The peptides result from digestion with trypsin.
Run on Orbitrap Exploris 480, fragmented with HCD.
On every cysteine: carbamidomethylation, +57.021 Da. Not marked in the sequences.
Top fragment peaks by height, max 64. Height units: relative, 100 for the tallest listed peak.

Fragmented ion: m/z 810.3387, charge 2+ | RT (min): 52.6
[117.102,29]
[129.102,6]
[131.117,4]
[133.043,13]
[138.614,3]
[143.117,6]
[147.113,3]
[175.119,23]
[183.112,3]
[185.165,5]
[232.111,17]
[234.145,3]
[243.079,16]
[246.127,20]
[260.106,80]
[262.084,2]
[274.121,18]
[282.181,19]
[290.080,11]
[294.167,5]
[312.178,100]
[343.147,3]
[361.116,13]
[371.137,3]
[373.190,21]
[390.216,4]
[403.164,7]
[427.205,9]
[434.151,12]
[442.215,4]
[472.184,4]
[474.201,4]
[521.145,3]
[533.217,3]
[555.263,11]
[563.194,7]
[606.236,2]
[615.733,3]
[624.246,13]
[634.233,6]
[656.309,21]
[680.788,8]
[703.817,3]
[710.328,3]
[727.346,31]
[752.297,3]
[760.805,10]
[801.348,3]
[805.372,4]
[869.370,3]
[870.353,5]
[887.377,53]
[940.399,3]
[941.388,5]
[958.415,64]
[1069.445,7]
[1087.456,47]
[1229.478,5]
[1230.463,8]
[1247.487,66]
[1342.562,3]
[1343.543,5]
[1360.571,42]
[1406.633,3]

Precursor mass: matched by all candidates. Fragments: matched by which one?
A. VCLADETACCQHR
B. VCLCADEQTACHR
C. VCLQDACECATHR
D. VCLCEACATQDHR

D, sequence VCLCEACATQDHR.

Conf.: 0.99
Explained peaks: 133.043 [C(cam) immonium] | 175.119 [y1] | 232.111 [a2] | 246.127 [int CL-CO] | 260.106 [b2] | 262.084 [int CE-CO] | 274.121 [int CL] | 290.080 [int CE] | 294.167 [y2-H2O] | 312.178 [y2] | 361.116 [int CEA] | 373.190 [b3] | 403.164 [int LCE] | 427.205 [y3] | 434.151 [int CLC] | 474.201 [int LCEA] | 521.145 [int CEAC] | 533.217 [b4] | 555.263 [y4] | 563.194 [int CLCE] | 615.733 [y10-NH3 2+] | 624.246 [y10 2+] | 656.309 [y5] | 680.788 [y11 2+] | 727.346 [y6] | 752.297 [y12-NH3 2+] | 760.805 [y12 2+] | 869.370 [y7-H2O] | 870.353 [y7-NH3] | 887.377 [y7] | 940.399 [y8-H2O] | 941.388 [y8-NH3] | 958.415 [y8] | 1069.445 [y9-H2O] | 1087.456 [y9] | 1229.478 [y10-H2O] | 1230.463 [y10-NH3] | 1247.487 [y10] | 1342.562 [y11-H2O] | 1343.543 [y11-NH3] | 1360.571 [y11]